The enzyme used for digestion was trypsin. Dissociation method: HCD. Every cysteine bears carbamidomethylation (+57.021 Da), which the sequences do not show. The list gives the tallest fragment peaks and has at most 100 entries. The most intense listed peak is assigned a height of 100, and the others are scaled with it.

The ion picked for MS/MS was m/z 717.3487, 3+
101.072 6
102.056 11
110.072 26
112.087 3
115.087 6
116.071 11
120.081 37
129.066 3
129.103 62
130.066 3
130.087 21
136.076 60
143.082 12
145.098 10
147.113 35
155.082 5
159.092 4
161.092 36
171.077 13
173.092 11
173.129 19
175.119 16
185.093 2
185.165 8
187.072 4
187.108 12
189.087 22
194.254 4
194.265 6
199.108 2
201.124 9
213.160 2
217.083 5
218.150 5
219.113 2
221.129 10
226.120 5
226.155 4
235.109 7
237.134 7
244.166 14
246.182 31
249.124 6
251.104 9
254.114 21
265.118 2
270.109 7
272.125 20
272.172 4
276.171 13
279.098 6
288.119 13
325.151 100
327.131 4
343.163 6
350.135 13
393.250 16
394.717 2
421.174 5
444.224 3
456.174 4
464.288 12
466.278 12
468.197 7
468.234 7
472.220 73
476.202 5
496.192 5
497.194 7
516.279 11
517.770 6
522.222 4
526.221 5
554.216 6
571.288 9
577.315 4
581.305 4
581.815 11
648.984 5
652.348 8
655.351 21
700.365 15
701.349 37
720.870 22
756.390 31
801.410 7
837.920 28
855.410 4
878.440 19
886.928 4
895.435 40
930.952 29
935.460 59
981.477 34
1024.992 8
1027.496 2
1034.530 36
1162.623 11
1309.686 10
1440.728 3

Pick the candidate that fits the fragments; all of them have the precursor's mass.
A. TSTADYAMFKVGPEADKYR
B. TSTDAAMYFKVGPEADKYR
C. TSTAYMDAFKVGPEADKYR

Answer: A

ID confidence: confident, 99%
Fragment matches: 102.056 [imm. E], 112.087 [imm. R-NH3], 120.081 [imm. F], 136.076 [imm. Y], 145.098 [internal TA-CO], 155.082 [internal GP], 161.092 [a2], 171.077 [b2-H2O], 173.092 [internal TA], 175.119 [y1], 187.072 [internal AD], 189.087 [b2], 235.109 [internal YA], 251.104 [internal DY-CO], 270.109 [internal TAD-H2O], 272.125 [b3-H2O], 276.171 [internal FK], 279.098 [internal DY], 288.119 [internal TAD], 343.163 [b4-H2O], 350.135 [internal ADY], 421.174 [internal ADYA], 466.278 [y3], 468.234 [y8 2+], 476.202 [b5], 517.770 [y9 2+], 581.305 [y4], 581.815 [y10 2+], 652.348 [y5], 655.351 [y11 2+], 720.870 [y12 2+], 756.390 [y13 2+], 837.920 [y14 2+], 878.440 [y7], 886.928 [y15-NH3 2+], 895.435 [y15 2+], 930.952 [y16 2+], 935.460 [y8], 981.477 [y17 2+], 1024.992 [y18 2+], 1034.530 [y9], 1162.623 [y10], 1309.686 [y11], 1440.728 [y12]